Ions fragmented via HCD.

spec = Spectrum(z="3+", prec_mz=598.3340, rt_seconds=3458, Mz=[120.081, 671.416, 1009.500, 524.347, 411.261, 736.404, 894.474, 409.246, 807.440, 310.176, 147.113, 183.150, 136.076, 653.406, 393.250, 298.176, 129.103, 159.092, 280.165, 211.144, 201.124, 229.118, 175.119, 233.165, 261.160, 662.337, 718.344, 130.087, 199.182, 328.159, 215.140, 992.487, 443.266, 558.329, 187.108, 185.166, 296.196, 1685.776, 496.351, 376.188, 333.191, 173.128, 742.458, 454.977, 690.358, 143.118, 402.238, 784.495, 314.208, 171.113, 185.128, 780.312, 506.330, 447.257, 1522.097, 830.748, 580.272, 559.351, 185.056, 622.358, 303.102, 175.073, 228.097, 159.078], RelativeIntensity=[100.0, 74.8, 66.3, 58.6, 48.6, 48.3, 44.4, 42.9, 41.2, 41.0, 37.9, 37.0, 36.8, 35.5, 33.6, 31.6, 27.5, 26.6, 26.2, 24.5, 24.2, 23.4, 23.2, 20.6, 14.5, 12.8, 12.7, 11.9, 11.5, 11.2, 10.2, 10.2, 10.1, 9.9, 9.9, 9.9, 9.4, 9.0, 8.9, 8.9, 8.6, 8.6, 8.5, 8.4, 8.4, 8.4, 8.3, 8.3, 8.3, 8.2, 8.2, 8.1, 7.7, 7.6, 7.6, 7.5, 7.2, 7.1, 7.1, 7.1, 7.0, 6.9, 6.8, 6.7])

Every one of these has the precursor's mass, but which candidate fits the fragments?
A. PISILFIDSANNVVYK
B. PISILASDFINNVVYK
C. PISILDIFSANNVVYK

PISILFIDSANNVVYK, listed as A. Number of matched b and y ions: 14 for A, 9 for B and 11 for C.

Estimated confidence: 0.99
What each peak is:
ion	m/z
imm. F	120.081
y1-H2O	129.103
y1-NH3	130.087
imm. Y	136.076
y1	147.113
int SA	159.078
int IS-CO	173.128
a2	183.150
int IS	201.124
b2	211.144
int ID	229.118
int LF-CO	233.165
int LF	261.160
b3-H2O	280.165
int ISI-H2O	296.196
b3	298.176
y2	310.176
int ISI	314.208
int FID	376.188
b4-H2O	393.250
y3	409.246
b4	411.261
a5	496.351
b5-H2O	506.330
b5	524.347
y5	622.358
b6-H2O	653.406
b6	671.416
y6	736.404
b7	784.495
y7	807.440
y8	894.474
y9-NH3	992.487
y9	1009.500